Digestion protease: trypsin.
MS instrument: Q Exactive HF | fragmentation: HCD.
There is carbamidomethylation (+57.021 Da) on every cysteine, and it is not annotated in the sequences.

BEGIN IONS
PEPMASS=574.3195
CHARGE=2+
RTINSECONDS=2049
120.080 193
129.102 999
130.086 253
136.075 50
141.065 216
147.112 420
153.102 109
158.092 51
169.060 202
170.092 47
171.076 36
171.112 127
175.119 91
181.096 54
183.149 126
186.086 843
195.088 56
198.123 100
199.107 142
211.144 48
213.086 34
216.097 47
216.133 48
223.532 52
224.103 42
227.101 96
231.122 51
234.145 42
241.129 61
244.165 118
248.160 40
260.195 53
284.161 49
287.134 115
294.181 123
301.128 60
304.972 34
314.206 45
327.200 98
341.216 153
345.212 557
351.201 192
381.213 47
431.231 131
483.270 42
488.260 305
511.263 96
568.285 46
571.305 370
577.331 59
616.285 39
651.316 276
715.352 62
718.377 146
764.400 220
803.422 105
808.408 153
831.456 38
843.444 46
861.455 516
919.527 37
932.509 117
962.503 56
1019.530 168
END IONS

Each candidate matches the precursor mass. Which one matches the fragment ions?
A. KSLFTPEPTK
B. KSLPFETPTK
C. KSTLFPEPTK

Candidate C: KSTLFPEPTK. The number of matched b and y ions is 9 for A, 7 for B and 11 for C.

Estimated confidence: secure, 99%
Annotation: 120.08 [imm F]; 129.10 [y1-H2O+]; 130.09 [y1-NH3+]; 147.11 [y1+]; 198.12 [b2-H2O+]; 199.11 [b2-NH3+]; 216.13 [b2+]; 248.16 [y2+]; 327.20 [y3-H2O+]; 345.21 [y3+]; 571.31 [y5+]; 577.33 [b5+]; 718.38 [y6+]; 803.42 [b7+]; 831.46 [y7+]; 932.51 [y8+]; 1019.53 [y9+]